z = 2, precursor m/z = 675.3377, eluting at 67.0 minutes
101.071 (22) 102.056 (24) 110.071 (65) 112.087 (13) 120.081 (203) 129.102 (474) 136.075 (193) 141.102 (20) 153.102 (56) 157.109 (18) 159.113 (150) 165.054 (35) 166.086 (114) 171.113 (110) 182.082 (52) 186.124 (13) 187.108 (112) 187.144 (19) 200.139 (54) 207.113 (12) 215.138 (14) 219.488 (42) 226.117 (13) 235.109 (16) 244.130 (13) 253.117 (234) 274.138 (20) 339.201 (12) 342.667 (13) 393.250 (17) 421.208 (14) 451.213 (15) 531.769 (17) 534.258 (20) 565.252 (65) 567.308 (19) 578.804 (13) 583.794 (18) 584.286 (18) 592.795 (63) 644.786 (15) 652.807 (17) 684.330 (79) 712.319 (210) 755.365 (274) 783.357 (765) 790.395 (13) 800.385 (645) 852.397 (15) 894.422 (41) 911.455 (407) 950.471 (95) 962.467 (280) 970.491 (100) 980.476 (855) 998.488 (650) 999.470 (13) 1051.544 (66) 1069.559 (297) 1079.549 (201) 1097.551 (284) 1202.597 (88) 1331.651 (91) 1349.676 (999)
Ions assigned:
y(1) +F	166.09
y(2) +S	253.12
y(5) +KSV	567.31
b(3) +RYM	451.21
b(5) +GG	565.25
b(6) +F	712.32
b(7) +A	783.36
b(8) +K	911.46
b(9) +S	998.49
b(10) +V	1097.55
b(11)(2+) +S	592.80
y(2)-H2O	235.11
y(4)-H2O	421.21
b(8)-NH3	894.42
b(9)-H2O	980.48
b(10)-H2O	1079.55
b(11)-H2O(2+)	583.79
b(11)-NH3(2+)	584.29
a(6)	684.33
a(7)	755.37
a(9)	970.49
a(10)	1069.56
internal SV-CO	159.11
internal SV	187.11
internal AK	200.14
internal SVS	274.14
immonium R-NH3	112.09
immonium F	120.08
immonium Y	136.08
Suggested sequence: RYMGGFAKSVSF [99%]
PTMs: none; Calculated monoisotopic mass: 1348.6598 Da; Precursor mass error: +0.8 ppm; Backbone bonds with an ion: 8 of 11; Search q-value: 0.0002; Protein's organism: Homo sapiens; Neutral mass: 1348.661 Da; Stretches of unproven order: R1-M3

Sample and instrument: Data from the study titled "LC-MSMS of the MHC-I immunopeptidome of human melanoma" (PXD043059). Sample species: Homo sapiens. The sample: extract: MHC class I immunoprecipitated peptides. Enzyme: none (no digestion step). Spectrometer: orbitrap.